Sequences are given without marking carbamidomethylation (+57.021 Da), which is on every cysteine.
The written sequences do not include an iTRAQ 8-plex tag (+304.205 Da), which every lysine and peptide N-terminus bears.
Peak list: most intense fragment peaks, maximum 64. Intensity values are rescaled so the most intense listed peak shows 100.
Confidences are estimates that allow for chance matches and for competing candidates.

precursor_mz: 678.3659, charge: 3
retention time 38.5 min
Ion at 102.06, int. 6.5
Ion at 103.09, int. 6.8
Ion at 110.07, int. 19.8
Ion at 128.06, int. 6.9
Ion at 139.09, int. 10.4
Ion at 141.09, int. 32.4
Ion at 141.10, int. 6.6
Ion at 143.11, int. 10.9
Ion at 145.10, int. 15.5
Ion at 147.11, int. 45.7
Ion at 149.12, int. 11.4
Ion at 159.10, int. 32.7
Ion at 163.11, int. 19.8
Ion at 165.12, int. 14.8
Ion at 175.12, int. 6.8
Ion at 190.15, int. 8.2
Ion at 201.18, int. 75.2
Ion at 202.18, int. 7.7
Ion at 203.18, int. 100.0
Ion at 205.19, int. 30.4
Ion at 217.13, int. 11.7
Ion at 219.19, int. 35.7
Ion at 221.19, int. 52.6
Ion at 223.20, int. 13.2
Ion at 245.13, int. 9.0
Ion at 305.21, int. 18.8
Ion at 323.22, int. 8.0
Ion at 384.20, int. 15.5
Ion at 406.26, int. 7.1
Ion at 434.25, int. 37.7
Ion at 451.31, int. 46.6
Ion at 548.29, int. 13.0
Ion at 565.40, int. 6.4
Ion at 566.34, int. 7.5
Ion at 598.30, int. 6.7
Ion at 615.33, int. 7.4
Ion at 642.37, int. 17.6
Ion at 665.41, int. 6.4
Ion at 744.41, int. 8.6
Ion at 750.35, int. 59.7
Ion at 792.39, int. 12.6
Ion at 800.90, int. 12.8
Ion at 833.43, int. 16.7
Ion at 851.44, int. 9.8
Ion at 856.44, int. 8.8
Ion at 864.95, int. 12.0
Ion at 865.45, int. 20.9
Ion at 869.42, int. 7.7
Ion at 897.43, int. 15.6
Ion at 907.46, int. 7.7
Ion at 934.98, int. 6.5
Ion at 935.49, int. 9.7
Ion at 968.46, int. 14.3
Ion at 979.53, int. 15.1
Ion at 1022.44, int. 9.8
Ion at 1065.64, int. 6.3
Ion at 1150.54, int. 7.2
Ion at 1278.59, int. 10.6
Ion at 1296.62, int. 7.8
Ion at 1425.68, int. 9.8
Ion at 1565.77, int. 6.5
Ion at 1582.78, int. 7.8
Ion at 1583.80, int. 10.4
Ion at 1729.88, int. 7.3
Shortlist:
#1 ENSDFAPFRVDK (0.99)
Modifications: only the fixed ones
Formula: C77[13C]14H141N23[15N]2O27
Calculated monoisotopic mass: 2032.0839 Da
Mass error: -4.0 ppm
Cleavages seen: 8 of 11
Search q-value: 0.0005
Order not fixed by the main ion series: S3-D4, P7-R9
Marked peaks: 750.35 -> b4, 451.31 -> y1, 434.25 -> b1, 305.21 -> tag ion, 642.37 -> y8^2+, 897.43 -> b5, 968.46 -> b6, 548.29 -> b2, 1582.78 -> b11, 869.42 -> a5, 566.34 -> y2, 406.26 -> a1, 102.06 -> immonium E, 1565.77 -> b11-NH3, 665.41 -> y3, 1065.64 -> y6

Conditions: The analysed material came from Capra hircus. Sample details: strain: Anhui white goat; material: ovary; itraq mix: prepubertal and pubertal ovaries. Digest: trypsin. Measurements were performed with Q Exactive HF as the instrument.